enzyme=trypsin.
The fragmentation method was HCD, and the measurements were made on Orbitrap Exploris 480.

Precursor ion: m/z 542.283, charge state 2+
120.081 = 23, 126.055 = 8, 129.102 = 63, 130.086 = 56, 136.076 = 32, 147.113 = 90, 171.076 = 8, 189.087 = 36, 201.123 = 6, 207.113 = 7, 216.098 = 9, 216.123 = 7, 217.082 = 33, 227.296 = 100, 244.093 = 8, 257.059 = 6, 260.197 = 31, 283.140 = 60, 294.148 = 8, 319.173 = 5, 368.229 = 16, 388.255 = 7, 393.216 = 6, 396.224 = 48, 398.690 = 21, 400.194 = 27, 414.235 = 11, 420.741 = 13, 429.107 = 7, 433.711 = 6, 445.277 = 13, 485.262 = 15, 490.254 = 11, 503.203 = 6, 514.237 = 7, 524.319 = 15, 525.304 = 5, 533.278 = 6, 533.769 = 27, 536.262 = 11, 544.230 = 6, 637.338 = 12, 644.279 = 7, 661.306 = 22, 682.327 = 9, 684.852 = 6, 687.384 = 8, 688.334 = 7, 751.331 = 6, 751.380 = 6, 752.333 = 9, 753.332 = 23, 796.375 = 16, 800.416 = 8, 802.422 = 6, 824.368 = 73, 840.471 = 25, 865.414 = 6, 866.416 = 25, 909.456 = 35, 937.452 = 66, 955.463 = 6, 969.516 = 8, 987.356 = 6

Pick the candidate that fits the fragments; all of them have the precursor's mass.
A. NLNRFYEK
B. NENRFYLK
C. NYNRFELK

B, which is NENRFYLK. Match counts for b and y ions: 4 for A, 11 for B and 6 for C.

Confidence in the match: 0.99
Peaks accounted for: {"147.113": "y1", "260.197": "y2", "840.471": "y6", "420.741": "y6^2+", "969.516": "y7", "485.262": "y7^2+", "244.093": "b2", "514.237": "b4", "661.306": "b5", "824.368": "b6", "937.452": "b7", "129.102": "y1-H2O", "130.086": "y1-NH3", "644.279": "b5-NH3", "216.098": "a2", "796.375": "a6", "909.456": "a7", "533.278": "parent-H2O^2+", "533.769": "parent-NH3^2+", "400.194": "int(ENR)", "120.081": "imm F", "136.076": "imm Y"}